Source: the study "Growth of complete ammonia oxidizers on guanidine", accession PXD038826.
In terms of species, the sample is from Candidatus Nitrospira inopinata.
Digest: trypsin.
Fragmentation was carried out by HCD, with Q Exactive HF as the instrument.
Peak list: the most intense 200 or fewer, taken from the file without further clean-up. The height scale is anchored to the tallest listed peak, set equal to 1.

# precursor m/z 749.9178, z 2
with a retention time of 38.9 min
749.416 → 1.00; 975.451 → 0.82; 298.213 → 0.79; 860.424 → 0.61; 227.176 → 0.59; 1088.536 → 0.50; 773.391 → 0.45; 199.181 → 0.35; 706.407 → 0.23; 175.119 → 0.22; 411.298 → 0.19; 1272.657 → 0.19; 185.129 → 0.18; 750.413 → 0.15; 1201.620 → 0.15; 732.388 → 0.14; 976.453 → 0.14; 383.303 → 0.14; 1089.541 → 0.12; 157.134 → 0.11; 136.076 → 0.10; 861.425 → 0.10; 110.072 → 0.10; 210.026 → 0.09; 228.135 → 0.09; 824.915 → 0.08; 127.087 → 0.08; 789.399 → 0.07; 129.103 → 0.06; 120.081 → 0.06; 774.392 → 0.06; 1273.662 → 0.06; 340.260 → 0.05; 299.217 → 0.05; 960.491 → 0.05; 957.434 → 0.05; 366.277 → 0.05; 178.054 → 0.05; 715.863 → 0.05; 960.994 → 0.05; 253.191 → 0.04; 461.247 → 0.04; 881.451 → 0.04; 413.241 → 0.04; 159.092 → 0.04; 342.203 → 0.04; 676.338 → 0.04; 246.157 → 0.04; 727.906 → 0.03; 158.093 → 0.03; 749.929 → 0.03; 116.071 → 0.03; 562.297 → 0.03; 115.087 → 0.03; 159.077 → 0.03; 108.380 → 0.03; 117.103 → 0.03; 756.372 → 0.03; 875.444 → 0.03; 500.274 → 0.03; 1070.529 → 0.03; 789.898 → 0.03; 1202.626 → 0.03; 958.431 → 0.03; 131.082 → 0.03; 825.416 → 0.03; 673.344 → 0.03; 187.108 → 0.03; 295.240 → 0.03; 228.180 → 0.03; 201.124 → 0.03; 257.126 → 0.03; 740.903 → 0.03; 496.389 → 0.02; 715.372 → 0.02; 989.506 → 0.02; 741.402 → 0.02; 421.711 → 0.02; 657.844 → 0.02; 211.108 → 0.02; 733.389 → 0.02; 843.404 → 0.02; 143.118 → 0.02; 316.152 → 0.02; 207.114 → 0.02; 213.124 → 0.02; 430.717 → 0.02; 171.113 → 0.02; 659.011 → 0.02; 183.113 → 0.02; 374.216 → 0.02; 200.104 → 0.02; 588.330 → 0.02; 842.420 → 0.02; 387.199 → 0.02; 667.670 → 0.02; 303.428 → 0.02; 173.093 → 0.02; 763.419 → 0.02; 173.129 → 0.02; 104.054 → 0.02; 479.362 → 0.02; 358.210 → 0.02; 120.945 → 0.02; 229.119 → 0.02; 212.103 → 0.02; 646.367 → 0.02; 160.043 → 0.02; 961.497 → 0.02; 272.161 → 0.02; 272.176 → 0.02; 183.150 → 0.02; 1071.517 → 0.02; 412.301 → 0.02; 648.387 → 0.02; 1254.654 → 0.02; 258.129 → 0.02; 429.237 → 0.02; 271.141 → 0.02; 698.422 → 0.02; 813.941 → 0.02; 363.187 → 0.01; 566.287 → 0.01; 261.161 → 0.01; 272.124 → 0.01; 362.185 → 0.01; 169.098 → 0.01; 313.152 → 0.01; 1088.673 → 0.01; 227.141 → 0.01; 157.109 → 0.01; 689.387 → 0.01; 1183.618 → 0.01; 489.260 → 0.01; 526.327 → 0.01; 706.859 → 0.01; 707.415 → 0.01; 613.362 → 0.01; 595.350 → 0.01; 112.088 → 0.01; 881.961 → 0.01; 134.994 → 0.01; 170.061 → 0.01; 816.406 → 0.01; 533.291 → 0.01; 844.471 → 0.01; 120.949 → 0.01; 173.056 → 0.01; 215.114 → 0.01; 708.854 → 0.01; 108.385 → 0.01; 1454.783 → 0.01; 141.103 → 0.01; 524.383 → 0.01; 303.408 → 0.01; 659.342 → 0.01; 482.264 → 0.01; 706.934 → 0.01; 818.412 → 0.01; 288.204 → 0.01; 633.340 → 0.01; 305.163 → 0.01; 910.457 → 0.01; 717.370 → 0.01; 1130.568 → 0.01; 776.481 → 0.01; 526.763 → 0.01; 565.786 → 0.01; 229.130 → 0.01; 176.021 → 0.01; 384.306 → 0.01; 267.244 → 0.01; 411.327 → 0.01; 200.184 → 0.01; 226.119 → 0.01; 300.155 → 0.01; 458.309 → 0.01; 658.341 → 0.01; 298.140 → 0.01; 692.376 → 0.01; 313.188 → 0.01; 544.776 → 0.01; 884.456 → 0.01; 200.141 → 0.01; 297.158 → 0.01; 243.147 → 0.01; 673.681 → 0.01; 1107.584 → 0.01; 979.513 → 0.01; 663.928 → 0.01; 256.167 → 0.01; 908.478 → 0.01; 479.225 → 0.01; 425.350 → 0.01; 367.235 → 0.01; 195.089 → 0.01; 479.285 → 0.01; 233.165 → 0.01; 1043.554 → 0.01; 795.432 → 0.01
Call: LLALLDSPNTSQAR
Match confidence: 0.99
Modified residues: none; Formula: C64H111N19O22; Calculated mass: 1497.8151 Da; Error: +4.0 ppm; Intensity explained: 59%; Organism: Candidatus Nitrospira; Neutral mass: 1497.821 Da
Peak assignments:
ion	m/z
imm R-NH3	112.088
y1-H2O	157.109
internal LA-CO	157.134
y1-NH3	158.093
y1	175.119
internal LA	185.129
a2	199.181
internal QA	200.104
a2 M+1	200.184
internal LD-CO	201.124
internal PN	212.103
b2	227.176
b2 M+1	228.180
internal LD	229.119
y2-NH3	229.130
y2	246.157
internal LDS-H2O	298.140
b3	298.213
b3 M+1	299.217
internal PNT	313.152
internal LDS	316.152
internal LLD	342.203
y3	374.216
a4	383.303
a4 M+1	384.306
y7(2+)	387.199
b4	411.298
b4 M+1	412.301
internal ALLD	413.241
y8-H2O(2+)	421.711
internal LLDS	429.237
y8(2+)	430.717
y4	461.247
y9-H2O(2+)	479.225
a5	496.389
b5	524.383
y10(2+)	544.776
y5	562.297
y6	676.338
y7-NH3	756.372
y7	773.391
y7 M+1	774.392
y8-H2O	842.420
y8-NH3	843.404
y8	860.424
y8 M+1	861.425
y9-H2O	957.434
y9-H2O M+1	958.431
y9	975.451
y9 M+1	976.453
y10-H2O	1070.529
y10-NH3	1071.517
y10	1088.536
y10 M+1	1089.541
y11-H2O	1183.618
y11	1201.620
y11 M+1	1202.626
y12-H2O	1254.654
y12	1272.657
y12 M+1	1273.662